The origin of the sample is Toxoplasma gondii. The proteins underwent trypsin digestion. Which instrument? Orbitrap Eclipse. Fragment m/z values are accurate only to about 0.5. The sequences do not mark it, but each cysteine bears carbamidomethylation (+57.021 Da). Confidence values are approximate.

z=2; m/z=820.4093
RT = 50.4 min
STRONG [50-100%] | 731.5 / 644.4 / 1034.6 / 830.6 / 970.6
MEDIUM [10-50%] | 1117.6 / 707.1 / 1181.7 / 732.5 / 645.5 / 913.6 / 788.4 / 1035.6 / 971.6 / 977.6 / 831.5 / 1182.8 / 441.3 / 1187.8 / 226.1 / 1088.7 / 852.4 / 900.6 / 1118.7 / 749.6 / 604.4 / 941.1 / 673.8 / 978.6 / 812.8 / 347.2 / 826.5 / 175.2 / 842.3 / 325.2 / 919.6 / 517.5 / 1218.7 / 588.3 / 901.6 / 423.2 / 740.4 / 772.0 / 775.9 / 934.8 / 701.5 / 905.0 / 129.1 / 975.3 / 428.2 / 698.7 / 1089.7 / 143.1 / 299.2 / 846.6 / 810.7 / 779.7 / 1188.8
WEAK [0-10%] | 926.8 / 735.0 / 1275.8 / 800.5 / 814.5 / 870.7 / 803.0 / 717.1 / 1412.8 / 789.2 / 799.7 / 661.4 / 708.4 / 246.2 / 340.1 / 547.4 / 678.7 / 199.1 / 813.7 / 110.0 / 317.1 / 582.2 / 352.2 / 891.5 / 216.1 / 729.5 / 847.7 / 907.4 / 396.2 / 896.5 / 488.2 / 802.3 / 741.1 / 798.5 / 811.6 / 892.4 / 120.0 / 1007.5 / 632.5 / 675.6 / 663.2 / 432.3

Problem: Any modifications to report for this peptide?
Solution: Reportable modification: yes; oxidation on M9.

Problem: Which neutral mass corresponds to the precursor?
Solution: 1638.804 Da, where the mass equals 2 times (m/z − 1.00728).

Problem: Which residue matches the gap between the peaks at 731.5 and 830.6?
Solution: A gap of 99.1 fits valine (V), residue mass 99.1.

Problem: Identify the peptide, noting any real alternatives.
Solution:
* AATGGTFGM[Oxidation]VSPSLTAR - 99%

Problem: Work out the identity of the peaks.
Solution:
imm(F) 120.0
b2 143.1
y1 175.2
a3 216.1
b3-H2O 226.1
y2 246.2
y3 347.2
b6-H2O 441.3
y5 547.4
b7-H2O 588.3
y6 644.4
y6 iso1 645.5
y7 731.5
y7 iso1 732.5
y15++ 749.6
y8 830.6
y8 iso1 831.5
b10-H2O 891.5
y9 977.6
y9 iso1 978.6
y10 1034.6
y10 iso1 1035.6
y11 1181.7
y11 iso1 1182.8
b14-H2O 1275.8

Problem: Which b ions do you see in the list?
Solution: b2.

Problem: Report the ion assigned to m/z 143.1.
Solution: Ion: b2. m/z: 143.1. Corresponds to the first 2 residues (AA), charge 1+.

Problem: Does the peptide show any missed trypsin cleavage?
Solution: No missed cleavages.

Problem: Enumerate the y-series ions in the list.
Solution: y1, y2, y3, y5, y6, y7, y8, y9, y10, y11 and y15.